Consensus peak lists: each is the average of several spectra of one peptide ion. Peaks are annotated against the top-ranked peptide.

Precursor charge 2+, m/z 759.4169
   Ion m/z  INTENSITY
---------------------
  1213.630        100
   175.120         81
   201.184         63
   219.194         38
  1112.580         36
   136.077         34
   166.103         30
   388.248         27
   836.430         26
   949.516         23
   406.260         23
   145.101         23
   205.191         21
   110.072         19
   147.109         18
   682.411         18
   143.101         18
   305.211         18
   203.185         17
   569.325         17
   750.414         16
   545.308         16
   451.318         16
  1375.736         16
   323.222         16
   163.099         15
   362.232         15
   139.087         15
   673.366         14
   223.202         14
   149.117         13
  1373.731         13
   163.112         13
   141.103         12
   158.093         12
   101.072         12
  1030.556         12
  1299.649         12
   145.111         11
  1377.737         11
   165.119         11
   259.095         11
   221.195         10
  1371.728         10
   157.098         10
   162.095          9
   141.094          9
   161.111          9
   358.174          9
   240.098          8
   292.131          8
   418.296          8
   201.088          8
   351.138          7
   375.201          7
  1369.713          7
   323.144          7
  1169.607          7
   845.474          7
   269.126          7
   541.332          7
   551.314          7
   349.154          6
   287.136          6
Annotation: 175.12 -> y1 +R; 375.20 -> y3 +AE; 545.31 -> y5 +GI; 673.37 -> y6 +Q; 836.43 -> y7 +Y; 949.52 -> y8 +L; 1112.58 -> y9 +Y; 406.26 -> b1 +(itraq8)-T; 569.33 -> b2 +Y; 682.41 -> b3 +L; 845.47 -> b4 +Y; 1030.56 -> b6 +QG; 158.09 -> y1-NH3; 287.14 -> y2-NH3; 358.17 -> y3-NH3; 551.31 -> b2-H2O; 541.33 -> a2; 750.41 -> precursor-H2O(2+); 349.15 -> internal-YQG; 101.07 -> immonium Q; 136.08 -> immonium Y; 305.21 -> whole tag
Ranking:
1. (itraq8)-TYLYQGIAER [0.99]
Chemical formula: C62[13C]7H108N17[15N]O20 | Bonds covered: 8 of 9 | Protein: Small heat shock protein IbpA (ibpA, P0C054) | Location: 84-93 | Residues whose order the peaks leave open: A8-E9

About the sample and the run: Organism: Escherichia coli. Fragmentation used: HCD.